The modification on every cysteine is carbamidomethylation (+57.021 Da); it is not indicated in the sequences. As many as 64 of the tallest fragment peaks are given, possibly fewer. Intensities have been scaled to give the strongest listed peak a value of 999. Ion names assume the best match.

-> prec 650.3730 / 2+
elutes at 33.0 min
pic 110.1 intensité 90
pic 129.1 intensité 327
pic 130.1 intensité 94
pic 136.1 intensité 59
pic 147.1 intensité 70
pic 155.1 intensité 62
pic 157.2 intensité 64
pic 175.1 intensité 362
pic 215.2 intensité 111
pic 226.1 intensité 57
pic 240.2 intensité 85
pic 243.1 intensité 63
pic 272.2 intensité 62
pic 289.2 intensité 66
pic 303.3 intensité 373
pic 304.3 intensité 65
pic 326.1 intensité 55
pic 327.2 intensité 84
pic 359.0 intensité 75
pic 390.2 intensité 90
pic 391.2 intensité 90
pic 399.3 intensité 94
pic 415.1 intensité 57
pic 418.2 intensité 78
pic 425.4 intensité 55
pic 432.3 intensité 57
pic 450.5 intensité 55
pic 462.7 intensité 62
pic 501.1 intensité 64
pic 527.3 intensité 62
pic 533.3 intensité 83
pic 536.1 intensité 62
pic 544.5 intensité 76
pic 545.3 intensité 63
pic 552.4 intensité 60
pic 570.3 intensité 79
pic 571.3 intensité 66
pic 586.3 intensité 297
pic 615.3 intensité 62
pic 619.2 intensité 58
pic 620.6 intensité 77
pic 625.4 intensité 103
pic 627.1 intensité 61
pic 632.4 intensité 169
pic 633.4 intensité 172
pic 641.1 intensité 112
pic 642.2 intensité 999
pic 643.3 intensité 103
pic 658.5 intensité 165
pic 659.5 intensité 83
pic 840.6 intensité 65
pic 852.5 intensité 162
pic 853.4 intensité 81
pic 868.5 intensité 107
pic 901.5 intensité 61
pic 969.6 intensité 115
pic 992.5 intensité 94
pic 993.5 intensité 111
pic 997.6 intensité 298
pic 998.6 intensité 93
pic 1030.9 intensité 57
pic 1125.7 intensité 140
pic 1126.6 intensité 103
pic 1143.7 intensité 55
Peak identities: {"175.1": "y1", "303.3": "y2", "432.3": "y3", "658.5": "y5", "901.5": "y7", "1143.7": "y9", "399.3": "b3", "527.3": "b4", "868.5": "b7", "997.6": "b8", "1125.7": "b9", "157.2": "y1-H2O", "625.4": "b5-NH3", "129.1": "a1", "840.6": "a7", "969.6": "a8", "659.5": "y5 13C", "998.6": "b8 13C"}
Suggested sequence: RIEQDLLEKR (99%)
Mods: none; Molecular formula: C55H98N18O18; Precursor mass error: +0.6 ppm; Backbone bonds with an ion: 7 of 9; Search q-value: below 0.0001; Protein match: Nexilin (Nexn, Q7TPW1); Location: 64-73; Organism: Mus musculus; Stretches of unproven order: I2-E3

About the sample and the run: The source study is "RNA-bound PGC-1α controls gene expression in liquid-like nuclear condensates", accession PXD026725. Sample from Mus musculus. Digestion of the proteins employed trypsin. Fragments were measured at unit resolution, so match them within 0.5 m/z.